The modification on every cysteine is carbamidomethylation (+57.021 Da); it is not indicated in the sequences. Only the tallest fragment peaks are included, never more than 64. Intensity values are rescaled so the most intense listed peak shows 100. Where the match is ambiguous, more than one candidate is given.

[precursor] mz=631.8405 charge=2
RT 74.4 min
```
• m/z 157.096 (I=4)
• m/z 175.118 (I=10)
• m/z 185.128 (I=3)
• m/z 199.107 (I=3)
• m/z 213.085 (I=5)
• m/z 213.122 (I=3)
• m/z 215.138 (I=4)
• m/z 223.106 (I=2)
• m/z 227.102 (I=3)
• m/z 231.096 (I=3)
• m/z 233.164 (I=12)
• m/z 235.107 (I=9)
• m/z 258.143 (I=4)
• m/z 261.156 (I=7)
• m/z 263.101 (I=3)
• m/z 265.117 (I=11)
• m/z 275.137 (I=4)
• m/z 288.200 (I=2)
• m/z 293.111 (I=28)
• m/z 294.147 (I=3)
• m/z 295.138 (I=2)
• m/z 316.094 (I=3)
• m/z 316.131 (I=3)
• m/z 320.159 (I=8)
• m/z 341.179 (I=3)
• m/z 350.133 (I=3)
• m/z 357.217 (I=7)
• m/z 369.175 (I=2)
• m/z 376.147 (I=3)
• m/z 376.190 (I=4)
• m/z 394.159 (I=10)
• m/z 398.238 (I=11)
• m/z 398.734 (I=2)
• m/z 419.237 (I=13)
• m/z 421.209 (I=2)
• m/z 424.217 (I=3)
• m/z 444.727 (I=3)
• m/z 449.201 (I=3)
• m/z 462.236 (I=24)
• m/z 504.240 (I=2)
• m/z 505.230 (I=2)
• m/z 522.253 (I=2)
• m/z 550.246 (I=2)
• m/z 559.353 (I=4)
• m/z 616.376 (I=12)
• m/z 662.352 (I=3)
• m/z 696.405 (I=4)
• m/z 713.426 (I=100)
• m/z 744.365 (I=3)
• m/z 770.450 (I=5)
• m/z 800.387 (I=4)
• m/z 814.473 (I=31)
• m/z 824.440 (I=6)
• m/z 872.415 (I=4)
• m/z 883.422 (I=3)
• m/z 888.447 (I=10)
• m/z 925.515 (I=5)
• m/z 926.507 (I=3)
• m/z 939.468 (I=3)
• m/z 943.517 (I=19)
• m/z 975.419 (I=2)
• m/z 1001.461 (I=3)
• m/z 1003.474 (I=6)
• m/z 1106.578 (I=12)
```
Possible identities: {"GVYETPGGTLLR": 0.50, "GVYETPGGTILR": 0.50}
I/L variants: identical fragment masses.
Measured neutral mass: 1261.666 Da
Assignments under the best match:
ion	m/z
b2	157.096
y1	175.118
internal TP	199.107
internal ET-H2O	213.085
internal TL	215.138
internal ET	231.096
internal YE-CO	265.117
y2	288.200
internal YE	293.111
b3	320.159
y7^2+	357.217
internal YET-H2O	376.147
internal YET	394.159
y8-H2O^2+	398.734
a4	421.209
b4	449.201
a5	522.253
b5	550.246
y5	559.353
y6	616.376
y7-NH3	696.405
y7	713.426
y8	814.473
y9	943.517
y10	1106.578

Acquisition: The protein sample was treated with trypsin for digestion. Instrument of acquisition: Q Exactive.